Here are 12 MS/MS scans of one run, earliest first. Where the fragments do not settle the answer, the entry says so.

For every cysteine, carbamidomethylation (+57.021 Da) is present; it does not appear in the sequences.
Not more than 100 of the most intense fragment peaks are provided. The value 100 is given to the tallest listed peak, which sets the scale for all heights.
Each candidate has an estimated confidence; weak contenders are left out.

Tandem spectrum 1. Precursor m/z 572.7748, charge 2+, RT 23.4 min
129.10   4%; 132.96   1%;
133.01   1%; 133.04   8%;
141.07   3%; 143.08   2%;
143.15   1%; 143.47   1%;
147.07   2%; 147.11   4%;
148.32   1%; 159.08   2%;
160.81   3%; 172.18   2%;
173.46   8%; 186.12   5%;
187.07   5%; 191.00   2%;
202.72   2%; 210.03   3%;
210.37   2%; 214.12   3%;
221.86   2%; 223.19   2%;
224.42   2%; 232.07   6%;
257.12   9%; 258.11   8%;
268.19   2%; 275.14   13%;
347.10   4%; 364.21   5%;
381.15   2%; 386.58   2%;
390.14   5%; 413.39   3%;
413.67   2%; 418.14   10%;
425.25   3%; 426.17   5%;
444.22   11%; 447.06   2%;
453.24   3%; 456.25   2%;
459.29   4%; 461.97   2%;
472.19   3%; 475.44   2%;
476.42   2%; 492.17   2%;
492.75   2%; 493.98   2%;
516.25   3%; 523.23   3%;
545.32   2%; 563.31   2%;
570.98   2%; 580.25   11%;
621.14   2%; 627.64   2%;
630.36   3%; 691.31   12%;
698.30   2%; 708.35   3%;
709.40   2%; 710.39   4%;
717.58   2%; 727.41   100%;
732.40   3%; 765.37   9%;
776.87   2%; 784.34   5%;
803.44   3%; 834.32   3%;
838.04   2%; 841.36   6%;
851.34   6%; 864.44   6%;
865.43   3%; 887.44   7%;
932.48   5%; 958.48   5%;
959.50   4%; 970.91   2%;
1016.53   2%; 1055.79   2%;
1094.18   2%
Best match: ADACPGNALQK (confidence 0.99)
Mods: only the fixed ones; Mass error: +0.7 ppm; Cleavages seen: 6 of 10
Peak labels: 727.41 y_7 | 444.22 y_8 2+ | 418.14 b_4 | 258.11 b_3 | 133.04 imm C(cam) | 887.44 y_8 | 364.21 y_7 2+ | 187.07 b_2 | 390.14 a_4 | 958.48 y_9 | 710.39 y_7-NH3 | 129.10 y_1-H2O | 147.11 y_1 | 347.10 int(DAC) | 459.29 y_4 | 630.36 y_6 | 453.24 int(PGNAL) | 159.08 a_2

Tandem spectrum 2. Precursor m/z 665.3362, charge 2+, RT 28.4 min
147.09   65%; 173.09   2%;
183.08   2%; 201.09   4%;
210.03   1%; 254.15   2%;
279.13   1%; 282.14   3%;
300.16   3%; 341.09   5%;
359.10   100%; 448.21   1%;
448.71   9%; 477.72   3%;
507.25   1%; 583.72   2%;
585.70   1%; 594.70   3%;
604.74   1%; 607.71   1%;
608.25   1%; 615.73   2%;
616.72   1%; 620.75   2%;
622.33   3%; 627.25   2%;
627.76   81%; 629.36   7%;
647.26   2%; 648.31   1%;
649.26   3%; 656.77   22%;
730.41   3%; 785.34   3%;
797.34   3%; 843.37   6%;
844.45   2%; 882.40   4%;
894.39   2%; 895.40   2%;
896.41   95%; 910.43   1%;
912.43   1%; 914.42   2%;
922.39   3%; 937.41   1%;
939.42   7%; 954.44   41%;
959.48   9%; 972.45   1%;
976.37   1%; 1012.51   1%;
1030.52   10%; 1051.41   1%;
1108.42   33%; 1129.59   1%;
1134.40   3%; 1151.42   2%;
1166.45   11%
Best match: EAVAN[+0.9840]NTPGNTLK (confidence 0.85); else none of these (confidence 0.15)
Mods: deamidation on N5; Mass error: +0.5 ppm; Cleavages seen: 6 of 12; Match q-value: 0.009; Protein: Reductive dehalogenase (CVH13_01062, A0A2J1DWK1)
Peak labels: 1030.52 y_10 | 959.48 y_9 | 629.36 y_6 | 201.09 b_2 | 300.16 b_3 | 730.41 y_7 | 282.14 b_3-H2O | 183.08 b_2-H2O | 844.45 y_8 | 173.09 a_2 | 1129.59 y_11 | 1012.51 y_10-H2O | 507.25 y_10-NH3 2+

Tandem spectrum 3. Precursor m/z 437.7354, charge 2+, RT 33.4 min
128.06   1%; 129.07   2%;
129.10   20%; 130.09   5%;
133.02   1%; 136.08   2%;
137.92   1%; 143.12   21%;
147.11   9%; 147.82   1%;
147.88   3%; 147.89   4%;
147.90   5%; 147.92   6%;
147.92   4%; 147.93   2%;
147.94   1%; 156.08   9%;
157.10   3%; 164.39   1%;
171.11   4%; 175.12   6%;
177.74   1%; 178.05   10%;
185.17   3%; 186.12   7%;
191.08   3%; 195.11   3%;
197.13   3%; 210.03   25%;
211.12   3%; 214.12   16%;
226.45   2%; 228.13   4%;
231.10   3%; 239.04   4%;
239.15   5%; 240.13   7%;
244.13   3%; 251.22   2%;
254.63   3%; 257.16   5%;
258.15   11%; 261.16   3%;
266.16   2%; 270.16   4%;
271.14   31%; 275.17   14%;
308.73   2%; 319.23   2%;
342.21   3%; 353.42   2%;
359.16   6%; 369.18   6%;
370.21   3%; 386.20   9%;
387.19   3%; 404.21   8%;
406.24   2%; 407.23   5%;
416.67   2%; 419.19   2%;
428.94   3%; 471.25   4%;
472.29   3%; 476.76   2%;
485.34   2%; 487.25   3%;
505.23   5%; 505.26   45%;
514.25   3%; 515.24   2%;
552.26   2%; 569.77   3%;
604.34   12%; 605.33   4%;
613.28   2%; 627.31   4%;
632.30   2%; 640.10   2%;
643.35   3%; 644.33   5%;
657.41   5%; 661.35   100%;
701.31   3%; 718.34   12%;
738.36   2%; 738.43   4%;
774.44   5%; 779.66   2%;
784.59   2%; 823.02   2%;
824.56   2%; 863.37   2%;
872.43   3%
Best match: [+43.0058]-GLGVTEQK (confidence 0.90)
Mods: carbamylation on the N-terminus; Mass error: +0.7 ppm; Cleavages seen: 7 of 7; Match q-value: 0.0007; Protein: D-3-phosphoglycerate dehydrogenase (serA, A0A916KM34)
Peak labels: 661.35 y_6 | 505.26 y_4 | 271.14 b_3 | 143.12 int(LG-CO) | 129.10 y_1-H2O | 214.12 b_2 | 275.17 y_2 | 258.15 y_2-NH3 | 147.11 y_1 | 386.20 y_3-H2O | 404.21 y_3 | 186.12 a_2 | 359.16 int(TEQ) | 257.16 y_2-H2O | 130.09 y_1-NH3 | 774.44 y_7 | 644.33 y_6-NH3 | 171.11 int(LG) | 244.13 y_4-H2O 2+ | 370.21 b_4 | 342.21 a_4 | 387.19 y_3-NH3 | 157.10 int(GV) | 487.25 y_4-H2O | 643.35 y_6-H2O | 231.10 int(TE)

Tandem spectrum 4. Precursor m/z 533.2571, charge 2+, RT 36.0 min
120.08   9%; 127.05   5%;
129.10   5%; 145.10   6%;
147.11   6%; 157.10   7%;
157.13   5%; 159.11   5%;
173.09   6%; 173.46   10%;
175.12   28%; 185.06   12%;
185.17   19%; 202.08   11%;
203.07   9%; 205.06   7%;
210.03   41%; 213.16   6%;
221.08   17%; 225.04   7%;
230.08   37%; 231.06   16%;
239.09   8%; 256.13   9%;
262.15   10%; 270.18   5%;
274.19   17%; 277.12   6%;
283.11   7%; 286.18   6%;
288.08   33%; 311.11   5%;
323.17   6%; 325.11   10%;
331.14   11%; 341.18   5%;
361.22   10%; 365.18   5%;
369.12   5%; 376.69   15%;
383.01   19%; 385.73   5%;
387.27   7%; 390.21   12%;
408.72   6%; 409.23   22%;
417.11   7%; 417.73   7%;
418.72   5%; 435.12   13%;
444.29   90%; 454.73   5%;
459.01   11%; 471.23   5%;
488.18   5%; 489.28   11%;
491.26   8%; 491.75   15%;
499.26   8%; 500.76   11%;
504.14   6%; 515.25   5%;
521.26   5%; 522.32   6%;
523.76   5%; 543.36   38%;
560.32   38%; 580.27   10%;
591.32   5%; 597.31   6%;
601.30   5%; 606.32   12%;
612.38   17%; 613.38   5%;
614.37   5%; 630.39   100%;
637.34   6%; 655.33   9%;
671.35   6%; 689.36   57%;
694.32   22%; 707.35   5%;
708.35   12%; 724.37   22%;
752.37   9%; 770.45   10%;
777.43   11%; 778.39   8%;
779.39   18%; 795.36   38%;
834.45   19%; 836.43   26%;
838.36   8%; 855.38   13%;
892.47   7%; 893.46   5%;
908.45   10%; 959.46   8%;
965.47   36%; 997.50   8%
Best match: DDGM[+15.9949]SVGLVR at M+1 (confidence 0.99)
Mods: oxidation on M4; Cleavages seen: 8 of 9; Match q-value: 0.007; Protein: Pyruvic-ferredoxin oxidoreductase, alpha subunit (porA, A0A916P4A3)
Peak labels: 630.39 y_6 | 444.29 y_4 | 543.36 y_5 | 288.08 b_3 | 175.12 y_1 | 834.45 y_8 | 274.19 y_2 | 612.38 y_6-H2O | 231.06 b_2 | 435.12 b_4 | 777.43 y_7 | 500.76 parent-CH4SO 2+ | 770.45 y_8-CH4SO | 203.07 a_2 | 417.11 b_4-H2O | 417.73 y_8 2+ | 387.27 y_3 | 408.72 y_8-H2O 2+ | 504.14 b_5-H2O | 385.73 y_8-CH4SO 2+ | 270.18 int(VGL)

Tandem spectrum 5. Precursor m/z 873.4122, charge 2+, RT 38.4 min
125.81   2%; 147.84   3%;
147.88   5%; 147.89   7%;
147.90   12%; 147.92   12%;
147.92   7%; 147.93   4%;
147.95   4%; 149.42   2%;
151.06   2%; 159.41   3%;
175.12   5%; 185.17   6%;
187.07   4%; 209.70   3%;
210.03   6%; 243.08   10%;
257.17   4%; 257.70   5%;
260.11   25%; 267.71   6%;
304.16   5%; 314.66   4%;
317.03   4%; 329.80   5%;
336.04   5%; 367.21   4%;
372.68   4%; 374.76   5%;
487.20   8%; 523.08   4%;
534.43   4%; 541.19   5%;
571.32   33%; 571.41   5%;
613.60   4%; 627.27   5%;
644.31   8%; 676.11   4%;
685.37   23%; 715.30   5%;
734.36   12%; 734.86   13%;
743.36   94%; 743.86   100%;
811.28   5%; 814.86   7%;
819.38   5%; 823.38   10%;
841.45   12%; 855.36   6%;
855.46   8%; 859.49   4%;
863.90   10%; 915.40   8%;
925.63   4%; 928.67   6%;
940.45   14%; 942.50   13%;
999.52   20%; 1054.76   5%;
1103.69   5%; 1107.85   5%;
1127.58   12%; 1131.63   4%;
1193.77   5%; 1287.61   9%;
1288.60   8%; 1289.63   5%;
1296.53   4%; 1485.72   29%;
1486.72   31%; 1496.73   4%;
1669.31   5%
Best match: VCPTCQGTGVNPGIER at M+1 (confidence 0.99)
Mods: only the fixed ones; Cleavages seen: 11 of 15; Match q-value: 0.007; Protein: Chaperone protein DnaJ (dnaJ, A0A916KN25)
Peak labels: 743.86 y_14 2+ 13C | 743.36 y_14 2+ | 571.32 y_5 | 1486.72 y_14 13C | 1485.72 y_14 | 260.11 b_2 | 685.37 y_6 | 999.52 y_10 | 942.50 y_9 | 734.86 y_14-H2O 2+ 13C | 1127.58 y_11 | 841.45 y_8 | 734.36 y_14-H2O 2+ | 863.90 parent-H2O 2+ | 823.38 y_15 2+ | 1287.61 y_12 | 487.20 int(PTCQ) | 644.31 y_12 2+ | 814.86 y_15-NH3 2+ | 304.16 y_2 | 175.12 y_1

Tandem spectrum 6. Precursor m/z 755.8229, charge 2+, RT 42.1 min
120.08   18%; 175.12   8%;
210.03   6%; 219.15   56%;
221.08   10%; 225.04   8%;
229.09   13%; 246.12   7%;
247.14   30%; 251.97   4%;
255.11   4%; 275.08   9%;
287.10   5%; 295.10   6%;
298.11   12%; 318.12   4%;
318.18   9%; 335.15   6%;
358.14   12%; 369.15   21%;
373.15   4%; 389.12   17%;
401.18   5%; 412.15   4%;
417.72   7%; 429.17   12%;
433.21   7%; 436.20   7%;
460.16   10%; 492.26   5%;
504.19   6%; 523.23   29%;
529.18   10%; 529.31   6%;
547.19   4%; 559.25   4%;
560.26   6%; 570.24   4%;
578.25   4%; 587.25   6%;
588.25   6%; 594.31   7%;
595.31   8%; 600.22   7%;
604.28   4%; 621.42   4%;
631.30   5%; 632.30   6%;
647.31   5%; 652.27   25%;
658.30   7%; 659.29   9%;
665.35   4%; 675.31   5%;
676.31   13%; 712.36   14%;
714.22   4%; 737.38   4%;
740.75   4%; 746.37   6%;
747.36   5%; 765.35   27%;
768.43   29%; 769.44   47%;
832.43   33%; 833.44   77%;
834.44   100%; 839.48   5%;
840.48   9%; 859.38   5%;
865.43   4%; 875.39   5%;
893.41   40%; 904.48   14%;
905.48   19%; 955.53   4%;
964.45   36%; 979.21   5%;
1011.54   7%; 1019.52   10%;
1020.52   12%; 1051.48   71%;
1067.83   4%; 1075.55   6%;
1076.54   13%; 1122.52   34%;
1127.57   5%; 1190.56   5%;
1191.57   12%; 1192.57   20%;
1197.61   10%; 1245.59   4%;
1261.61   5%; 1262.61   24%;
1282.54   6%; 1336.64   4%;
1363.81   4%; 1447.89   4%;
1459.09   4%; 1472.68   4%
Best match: [+43.0058]-AGGCASAQLESTCR (confidence 0.85); else none of these (confidence 0.15)
Mods: carbamylation on the N-terminus; Mass error: +0.8 ppm; Cleavages seen: 11 of 13; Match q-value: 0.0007; Protein: Vitamin B12-dependent ribonucleotide reductase (nrdA, A0A916KLQ9)
Peak labels: 1051.48 y_9 | 893.41 y_7 | 964.45 y_8 | 1122.52 y_10 | 523.23 y_4 | 765.35 y_6 | 652.27 y_5 | 389.12 b_4 | 229.09 b_3 | 460.16 b_5 | 529.18 b_6-H2O | 275.08 int(GGC) | 175.12 y_1 | 600.22 b_7-H2O | 436.20 y_3 | 1282.54 y_11 | 335.15 y_2 | 859.38 b_9 | 547.19 b_6 | 318.12 y_2-NH3

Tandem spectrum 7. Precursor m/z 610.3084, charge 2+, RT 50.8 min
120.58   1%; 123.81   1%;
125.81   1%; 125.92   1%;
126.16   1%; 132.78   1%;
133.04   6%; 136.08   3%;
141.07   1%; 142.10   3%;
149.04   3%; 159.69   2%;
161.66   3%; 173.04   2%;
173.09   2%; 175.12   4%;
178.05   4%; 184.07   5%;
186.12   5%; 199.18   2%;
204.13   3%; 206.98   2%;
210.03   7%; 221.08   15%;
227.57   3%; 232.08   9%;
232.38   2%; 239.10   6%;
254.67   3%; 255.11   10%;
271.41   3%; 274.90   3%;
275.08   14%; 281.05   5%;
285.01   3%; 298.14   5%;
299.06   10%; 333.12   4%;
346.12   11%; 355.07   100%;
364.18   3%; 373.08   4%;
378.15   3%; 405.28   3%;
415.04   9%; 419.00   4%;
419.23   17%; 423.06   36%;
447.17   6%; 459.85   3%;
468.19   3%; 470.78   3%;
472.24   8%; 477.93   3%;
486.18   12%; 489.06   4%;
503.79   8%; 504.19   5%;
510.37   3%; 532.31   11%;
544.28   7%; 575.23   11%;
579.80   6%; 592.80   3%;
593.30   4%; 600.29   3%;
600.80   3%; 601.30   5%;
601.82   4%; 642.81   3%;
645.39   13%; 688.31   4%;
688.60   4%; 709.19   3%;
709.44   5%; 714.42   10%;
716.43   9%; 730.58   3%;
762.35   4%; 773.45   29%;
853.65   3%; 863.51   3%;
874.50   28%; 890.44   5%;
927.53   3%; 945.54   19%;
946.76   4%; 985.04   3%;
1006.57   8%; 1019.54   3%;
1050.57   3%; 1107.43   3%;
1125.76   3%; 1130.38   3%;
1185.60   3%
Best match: [+43.0058]-ACATGAIISQGK (confidence 0.90)
Mods: carbamylation on the N-terminus; Mass error: -0.3 ppm; Cleavages seen: 8 of 11; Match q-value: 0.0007; Protein: [Fe] hydrogenase, HymB subunit (hymB, A0A916KM88)
Peak labels: 773.45 y_8 | 874.50 y_9 | 945.54 y_10 | 419.23 y_4 | 275.08 b_2 | 645.39 y_6 | 486.18 b_5-H2O | 575.23 b_6 | 532.31 y_5 | 346.12 b_3 | 716.43 y_7 | 544.28 y_11-H2O 2+ | 133.04 imm C(cam) | 447.17 b_4 | 504.19 b_5 | 601.30 parent-H2O 2+ | 186.12 y_2-H2O | 688.31 b_7 | 333.12 int(CAT) | 927.53 y_10-H2O | 204.13 y_2

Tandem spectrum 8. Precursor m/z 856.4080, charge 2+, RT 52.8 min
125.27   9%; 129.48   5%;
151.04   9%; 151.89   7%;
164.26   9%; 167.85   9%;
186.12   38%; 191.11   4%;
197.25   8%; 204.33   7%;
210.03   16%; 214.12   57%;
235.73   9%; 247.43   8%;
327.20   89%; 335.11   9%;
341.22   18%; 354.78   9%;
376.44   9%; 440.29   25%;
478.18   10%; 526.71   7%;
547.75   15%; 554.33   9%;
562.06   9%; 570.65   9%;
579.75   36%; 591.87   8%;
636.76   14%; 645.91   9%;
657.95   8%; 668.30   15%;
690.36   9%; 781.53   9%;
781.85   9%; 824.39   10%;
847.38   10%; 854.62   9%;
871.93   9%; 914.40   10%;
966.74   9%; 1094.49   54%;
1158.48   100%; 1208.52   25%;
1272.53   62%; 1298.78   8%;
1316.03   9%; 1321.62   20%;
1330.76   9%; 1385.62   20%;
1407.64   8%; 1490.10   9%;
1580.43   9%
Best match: NVILNPM[+31.9898]MVTDTM[+15.9949]GK (confidence 0.20); else NVILNPMM[+31.9898]VTDTM[+15.9949]GK (confidence 0.20); else none of these (confidence 0.60)
Localization is not certain.
Peak labels (top candidate): 1158.48 y_10 | 327.20 b_3 | 1272.53 y_11 | 214.12 b_2 | 1094.49 y_10-CH4SO | 186.12 a_2 | 579.75 y_10 2+ | 1208.52 y_11-CH4SO | 440.29 b_4 | 1321.62 y_12-CH4SO | 1385.62 y_12 | 341.22 int(ILN) | 547.75 y_10-CH4SO 2+ | 668.30 y_6 | 636.76 y_11 2+ | 554.33 b_5

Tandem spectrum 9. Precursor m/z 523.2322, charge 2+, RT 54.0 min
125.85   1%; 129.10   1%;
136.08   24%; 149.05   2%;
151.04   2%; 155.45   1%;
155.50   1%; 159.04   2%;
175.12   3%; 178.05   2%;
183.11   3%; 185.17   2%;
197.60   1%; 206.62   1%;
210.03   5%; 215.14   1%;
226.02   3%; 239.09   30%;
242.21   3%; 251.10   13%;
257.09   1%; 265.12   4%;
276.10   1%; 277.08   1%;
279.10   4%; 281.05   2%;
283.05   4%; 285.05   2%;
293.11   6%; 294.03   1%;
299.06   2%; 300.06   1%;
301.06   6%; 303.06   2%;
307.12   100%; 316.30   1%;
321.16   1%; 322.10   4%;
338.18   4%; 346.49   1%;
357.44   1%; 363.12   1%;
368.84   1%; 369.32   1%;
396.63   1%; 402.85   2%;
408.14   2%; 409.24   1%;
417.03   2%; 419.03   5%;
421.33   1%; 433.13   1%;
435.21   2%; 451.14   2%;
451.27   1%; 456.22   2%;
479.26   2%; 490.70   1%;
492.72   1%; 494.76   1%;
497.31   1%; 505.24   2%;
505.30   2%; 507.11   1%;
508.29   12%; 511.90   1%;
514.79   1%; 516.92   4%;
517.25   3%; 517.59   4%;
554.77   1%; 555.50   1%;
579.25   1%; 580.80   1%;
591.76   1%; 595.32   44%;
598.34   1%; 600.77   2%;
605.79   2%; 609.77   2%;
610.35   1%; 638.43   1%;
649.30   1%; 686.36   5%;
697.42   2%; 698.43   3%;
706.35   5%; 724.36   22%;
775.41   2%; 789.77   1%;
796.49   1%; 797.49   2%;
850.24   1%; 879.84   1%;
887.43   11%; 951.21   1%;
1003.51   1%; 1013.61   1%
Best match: [+43.0058]-DYESGLYR (confidence 0.85); else none of these (confidence 0.15)
Mods: carbamylation on the N-terminus; Mass error: -1.3 ppm; Cleavages seen: 7 of 7; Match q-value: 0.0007; Protein: ATP synthase subunit alpha (atpA, Q3ZZT9)
Peak labels: 595.32 y_5 | 136.08 imm Y | 724.36 y_6 | 508.29 y_4 | 887.43 y_7 | 706.35 y_6-H2O | 322.10 b_2 | 338.18 y_2 | 175.12 y_1 | 435.21 y_7-H2O 2+ | 159.04 b_1 | 451.14 b_3 | 451.27 y_3 | 433.13 b_3-H2O | 321.16 y_2-NH3

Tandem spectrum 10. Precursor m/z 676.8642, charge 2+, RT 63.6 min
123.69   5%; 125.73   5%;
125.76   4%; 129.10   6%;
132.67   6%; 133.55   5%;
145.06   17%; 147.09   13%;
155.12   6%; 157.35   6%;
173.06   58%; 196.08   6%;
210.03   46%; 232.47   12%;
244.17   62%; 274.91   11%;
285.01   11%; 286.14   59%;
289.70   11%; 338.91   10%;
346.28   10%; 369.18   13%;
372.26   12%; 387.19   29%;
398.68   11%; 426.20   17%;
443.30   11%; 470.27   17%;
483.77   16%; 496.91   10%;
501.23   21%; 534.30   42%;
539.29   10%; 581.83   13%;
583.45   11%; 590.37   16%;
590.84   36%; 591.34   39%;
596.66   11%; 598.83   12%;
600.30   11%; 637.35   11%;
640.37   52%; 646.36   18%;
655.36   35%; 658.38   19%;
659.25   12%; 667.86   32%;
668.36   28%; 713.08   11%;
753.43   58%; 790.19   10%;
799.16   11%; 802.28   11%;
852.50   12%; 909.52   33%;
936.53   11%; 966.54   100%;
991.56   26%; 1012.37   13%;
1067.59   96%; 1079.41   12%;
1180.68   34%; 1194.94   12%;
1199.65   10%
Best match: [+43.0058]-ELTGGVYFAKPK (confidence 0.90)
Mods: carbamylation on the N-terminus; Mass error: +0.2 ppm; Cleavages seen: 10 of 11; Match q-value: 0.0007; Protein: 3-isopropylmalate dehydrogenase (leuB, Q3ZXI7)
Peak labels: 966.54 y_9 | 1067.59 y_10 | 244.17 y_2 | 286.14 b_2 | 173.06 b_1 | 753.43 y_6 | 534.30 y_10 2+ | 591.34 y_11 2+ 13C | 590.84 y_11 2+ | 1180.68 y_11 | 909.52 y_8 | 667.86 parent-H2O 2+ | 387.19 b_3 | 668.36 parent-NH3 2+ | 501.23 b_5 | 145.06 a_1 | 426.20 b_4-H2O | 483.77 y_9 2+ | 590.37 y_5 | 581.83 y_11-H2O 2+ | 369.18 b_3-H2O | 372.26 y_3 | 852.50 y_7 | 600.30 b_6 | 443.30 y_4 | 129.10 y_1-H2O

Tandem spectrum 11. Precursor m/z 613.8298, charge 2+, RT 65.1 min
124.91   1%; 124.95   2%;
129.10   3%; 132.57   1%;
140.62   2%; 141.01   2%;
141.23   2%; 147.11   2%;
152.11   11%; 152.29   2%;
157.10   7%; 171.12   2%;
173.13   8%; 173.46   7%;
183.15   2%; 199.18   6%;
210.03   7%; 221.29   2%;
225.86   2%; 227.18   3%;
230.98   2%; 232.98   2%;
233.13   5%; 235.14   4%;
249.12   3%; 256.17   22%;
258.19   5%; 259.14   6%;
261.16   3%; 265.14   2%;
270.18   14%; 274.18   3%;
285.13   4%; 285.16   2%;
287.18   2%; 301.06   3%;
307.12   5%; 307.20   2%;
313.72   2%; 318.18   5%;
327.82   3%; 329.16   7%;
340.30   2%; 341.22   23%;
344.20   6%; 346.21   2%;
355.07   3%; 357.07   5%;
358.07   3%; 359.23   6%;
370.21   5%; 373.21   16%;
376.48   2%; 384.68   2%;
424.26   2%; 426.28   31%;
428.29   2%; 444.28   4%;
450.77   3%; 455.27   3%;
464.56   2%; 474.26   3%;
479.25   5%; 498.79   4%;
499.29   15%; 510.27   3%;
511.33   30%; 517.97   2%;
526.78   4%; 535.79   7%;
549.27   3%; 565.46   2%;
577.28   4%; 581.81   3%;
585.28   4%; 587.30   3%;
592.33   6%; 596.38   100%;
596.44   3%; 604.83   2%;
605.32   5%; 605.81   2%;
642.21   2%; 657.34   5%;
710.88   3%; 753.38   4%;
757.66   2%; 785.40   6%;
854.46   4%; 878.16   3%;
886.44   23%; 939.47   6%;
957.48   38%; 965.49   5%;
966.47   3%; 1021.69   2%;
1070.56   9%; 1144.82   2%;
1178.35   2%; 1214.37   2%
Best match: [+43.0058]-LIATQFHPEK (confidence 0.70); else none of these (confidence 0.30)
Peak labels: 957.48 y_8 | 886.44 y_7 | 341.22 b_3 | 373.21 y_3 | 270.18 b_2 | 1070.56 y_9 | 535.79 y_9 2+ | 157.10 b_1 | 939.47 y_8-H2O | 785.40 y_6 | 605.32 parent-NH3 2+ | 479.25 y_8 2+ | 657.34 y_5 | 526.78 y_9-H2O 2+ | 854.46 b_7 | 510.27 y_4 | 129.10 a_1 | 604.83 parent-H2O 2+ | 424.26 b_4-H2O | 147.11 y_1

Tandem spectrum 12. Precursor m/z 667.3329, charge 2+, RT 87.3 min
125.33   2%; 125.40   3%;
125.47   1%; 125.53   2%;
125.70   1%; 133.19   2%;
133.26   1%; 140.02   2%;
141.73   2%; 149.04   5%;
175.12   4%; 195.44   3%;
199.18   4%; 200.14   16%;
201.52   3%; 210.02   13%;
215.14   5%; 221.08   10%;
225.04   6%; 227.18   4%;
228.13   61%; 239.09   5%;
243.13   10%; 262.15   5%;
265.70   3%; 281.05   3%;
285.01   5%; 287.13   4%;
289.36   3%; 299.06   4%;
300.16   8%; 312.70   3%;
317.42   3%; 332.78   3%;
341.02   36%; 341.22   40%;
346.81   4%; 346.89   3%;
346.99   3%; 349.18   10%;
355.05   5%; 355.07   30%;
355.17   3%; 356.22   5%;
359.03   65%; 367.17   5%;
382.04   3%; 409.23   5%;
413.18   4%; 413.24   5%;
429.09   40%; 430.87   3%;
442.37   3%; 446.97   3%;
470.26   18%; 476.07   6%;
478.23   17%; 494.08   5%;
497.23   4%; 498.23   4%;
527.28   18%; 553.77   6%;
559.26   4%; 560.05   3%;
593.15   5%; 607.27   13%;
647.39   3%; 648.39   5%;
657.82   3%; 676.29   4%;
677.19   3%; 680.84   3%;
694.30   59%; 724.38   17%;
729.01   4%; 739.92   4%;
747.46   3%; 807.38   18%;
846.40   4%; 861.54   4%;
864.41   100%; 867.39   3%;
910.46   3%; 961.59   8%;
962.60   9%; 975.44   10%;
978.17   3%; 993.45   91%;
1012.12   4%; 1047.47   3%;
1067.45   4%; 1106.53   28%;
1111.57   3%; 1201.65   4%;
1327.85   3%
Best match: [+43.0058]-ALLEGLSEESSR (confidence 0.90)
Mods: carbamylation on the N-terminus; Mass error: -0.7 ppm; Cleavages seen: 10 of 11; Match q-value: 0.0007; Protein: Acetyl-CoA synthetase (cbdbA1077, A0A916KMQ7)
Peak labels: 864.41 y_8 | 993.45 y_9 | 228.13 b_2 | 694.30 y_6 | 341.22 b_3 | 1106.53 y_10 | 807.38 y_7 | 527.28 b_5 | 470.26 b_4 | 478.23 y_4 | 200.14 a_2 | 607.27 y_5 | 975.44 y_9-H2O | 349.18 y_3 | 243.13 int(LE) | 300.16 int(LEG) | 553.77 y_10 2+ | 413.24 int(LLEG) | 262.15 y_2 | 356.22 int(LLE) | 215.14 int(LE-CO) | 846.40 y_8-H2O | 227.18 int(LL) | 199.18 int(LL-CO) | 676.29 y_6-H2O | 497.23 y_9 2+ | 175.12 y_1

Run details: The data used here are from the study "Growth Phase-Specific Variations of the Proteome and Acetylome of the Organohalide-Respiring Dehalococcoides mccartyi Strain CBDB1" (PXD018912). This one is from Dehalococcoides mccartyi CBDB1. The study examines how the proteome and the lysine acetylome of the organohalide-respiring bacterium Dehalococcoides mccartyi strain CBDB1 change across growth phases when it grows on 1,2,3-trichlorobenzene. Triplicate cultures were harvested in exponential and stationary phase. A second experiment also covered the inoculum and a control culture without electron acceptor, alongside transcript quantification of reductive dehalogenase genes. Experimental condition: strain: CBDB1; material: cells; medium: carbonate-buffered synthetic medium with acetate, hydrogen and 1,2,3-trichlorobenzene. Cleaved with trypsin.